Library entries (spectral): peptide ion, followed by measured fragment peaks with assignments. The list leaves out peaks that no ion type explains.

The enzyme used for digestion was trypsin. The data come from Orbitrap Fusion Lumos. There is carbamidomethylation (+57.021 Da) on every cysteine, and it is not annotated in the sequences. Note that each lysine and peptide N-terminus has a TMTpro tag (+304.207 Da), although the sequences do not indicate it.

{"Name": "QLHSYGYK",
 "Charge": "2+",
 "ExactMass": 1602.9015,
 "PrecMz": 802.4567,
 "data": {"305.213": [182, "intact tag"], "405.278": [170, "a1"], "433.272": [999, "b1"], "451.320": [563, "y1"], "518.363": [263, "a2"], "546.357": [468, "b2"], "614.385": [176, "y2"], "655.422": [266, "a3"], "671.404": [724, "y3"], "683.416": [692, "b3"], "770.447": [260, "b4"], "834.468": [549, "y4"], "905.517": [133, "a5"], "915.504": [125, "b5-H2O"], "921.499": [524, "y5"], "933.507": [194, "b5"], "990.532": [189, "b6"], "1058.563": [460, "y6"], "1153.601": [171, "b7"], "1171.645": [193, "y7"]}}
Confidence in the match: firm

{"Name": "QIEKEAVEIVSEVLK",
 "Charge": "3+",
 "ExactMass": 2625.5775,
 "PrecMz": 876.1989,
 "data": {"305.214": [87, "intact tag"], "433.272": [147, "b1"], "451.319": [399, "y1"], "546.356": [109, "b2"], "564.402": [403, "y2"], "618.871": [179, "b5++"], "654.393": [291, "b6++"], "663.470": [226, "y3"], "675.398": [82, "b3"], "703.928": [304, "b7++"], "768.448": [999, "b8++"], "792.512": [88, "y4"], "824.990": [494, "b9++"], "870.529": [108, "precursor-NH3+++"], "874.523": [223, "b10++"], "879.543": [398, "y5"], "918.038": [96, "b11++"], "973.556": [132, "b12-H2O++"], "976.598": [49, "y12++"], "978.613": [179, "y6"], "982.560": [132, "b12++"], "1032.100": [87, "b13++"], "1032.597": [155, "y13-NH3++"], "1091.700": [78, "y7"], "1236.740": [89, "b5"]}}
Confidence in the match: firm